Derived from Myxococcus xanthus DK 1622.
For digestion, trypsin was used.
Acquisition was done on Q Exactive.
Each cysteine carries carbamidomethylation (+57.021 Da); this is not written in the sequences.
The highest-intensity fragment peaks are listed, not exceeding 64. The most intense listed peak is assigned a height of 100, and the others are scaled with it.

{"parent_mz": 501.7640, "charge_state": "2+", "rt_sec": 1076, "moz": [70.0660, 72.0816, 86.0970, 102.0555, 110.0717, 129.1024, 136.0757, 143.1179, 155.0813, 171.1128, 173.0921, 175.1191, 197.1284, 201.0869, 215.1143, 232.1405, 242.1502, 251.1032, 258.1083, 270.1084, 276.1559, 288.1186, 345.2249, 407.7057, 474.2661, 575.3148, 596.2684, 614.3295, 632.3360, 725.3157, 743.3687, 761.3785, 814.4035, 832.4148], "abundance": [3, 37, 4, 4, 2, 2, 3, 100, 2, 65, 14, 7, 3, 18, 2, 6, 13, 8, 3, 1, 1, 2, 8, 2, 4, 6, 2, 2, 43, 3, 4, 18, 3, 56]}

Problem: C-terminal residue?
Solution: It is arginine (R).

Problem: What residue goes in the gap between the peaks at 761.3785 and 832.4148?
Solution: The distance between the peaks is 71.0363, which fits the residue mass of alanine (A), 71.0371.

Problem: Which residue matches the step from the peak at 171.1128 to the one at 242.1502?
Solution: gap=71.0374; residue=alanine (A); residue mass=71.0371

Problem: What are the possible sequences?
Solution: AVAEGTELGR
Confidence: 99%
Alternative assignments: none

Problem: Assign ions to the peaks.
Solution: V immonium (72.0816), L/I immonium (86.0970), E immonium (102.0555), a2+ (143.1179), b2+ (171.1128), int AE-CO (173.0921), y1+ (175.1191), int AE (201.0869), y2-NH3+ (215.1143), y2+ (232.1405), b3+ (242.1502), int AEG (258.1083), int EGT-H2O (270.1084), int EGT (288.1186), y3+ (345.2249), y8-H2O++ (407.7057), y4+ (474.2661), y5+ (575.3148), y6-H2O+ (614.3295), y6+ (632.3360), y7-H2O+ (743.3687), y7+ (761.3785), y8-H2O+ (814.4035), y8+ (832.4148)

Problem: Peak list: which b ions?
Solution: b2 and b3.

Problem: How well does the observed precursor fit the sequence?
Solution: The error is -0.7 ppm relative to the theoretical m/z of 501.7644.